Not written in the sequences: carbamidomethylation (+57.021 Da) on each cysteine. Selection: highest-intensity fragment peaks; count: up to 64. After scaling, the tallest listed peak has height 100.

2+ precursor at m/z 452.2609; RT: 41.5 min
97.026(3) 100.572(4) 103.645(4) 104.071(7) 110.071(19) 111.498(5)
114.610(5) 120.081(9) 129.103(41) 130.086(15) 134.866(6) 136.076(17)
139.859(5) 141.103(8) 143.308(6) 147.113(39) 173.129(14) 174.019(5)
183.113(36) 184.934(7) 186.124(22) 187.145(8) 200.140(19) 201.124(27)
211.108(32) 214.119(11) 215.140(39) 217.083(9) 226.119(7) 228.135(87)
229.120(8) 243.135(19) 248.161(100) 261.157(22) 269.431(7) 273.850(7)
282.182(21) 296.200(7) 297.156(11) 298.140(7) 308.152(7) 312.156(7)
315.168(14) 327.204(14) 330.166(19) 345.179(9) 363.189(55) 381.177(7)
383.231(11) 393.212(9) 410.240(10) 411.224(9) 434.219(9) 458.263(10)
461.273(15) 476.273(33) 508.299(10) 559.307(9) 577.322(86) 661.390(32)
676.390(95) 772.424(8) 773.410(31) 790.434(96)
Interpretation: INVTIDTK, 99%
Mass error: -0.1 ppm
Explained intensity: 77%
Cleavages seen: 7 of 7
Species: Plasmodium berghei
Residues the ladder does not order: none
Peak annotations: 129.103 = y1-H2O | 130.086 = y1-NH3 | 147.113 = y1 | 173.129 = int VT-CO | 183.113 = int VT-H2O | 186.124 = int NV-CO | 187.145 = int TI-CO | 200.140 = a2 | 201.124 = int VT | 211.108 = b2-NH3 | 214.119 = int NV | 215.140 = int TI | 217.083 = int DT | 228.135 = b2 | 229.120 = int ID | 248.161 = y2 | 297.156 = int NVT-H2O | 312.156 = int TID-H2O | 315.168 = int NVT | 327.204 = b3 | 330.166 = int TID | 345.179 = y3-H2O | 363.189 = y3 | 410.240 = b4-H2O | 411.224 = b4-NH3 | 458.263 = y4-H2O | 476.273 = y4 | 559.307 = y5-H2O | 577.322 = y5 | 676.390 = y6 | 772.424 = y7-H2O | 773.410 = y7-NH3 | 790.434 = y7

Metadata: The sample originates from Plasmodium berghei ANKA. The study examines how the cGMP-dependent protein kinase PKG controls calcium signals in malaria parasites through its partner protein ICM1. Phosphoproteomic analysis in Plasmodium berghei gametocytes maps a densely phosphorylated ICM1 region whose phosphorylation depends on PKG activity. Experimental condition: strain: ANKA. enzyme=trypsin. Instrument = Orbitrap Fusion Lumos.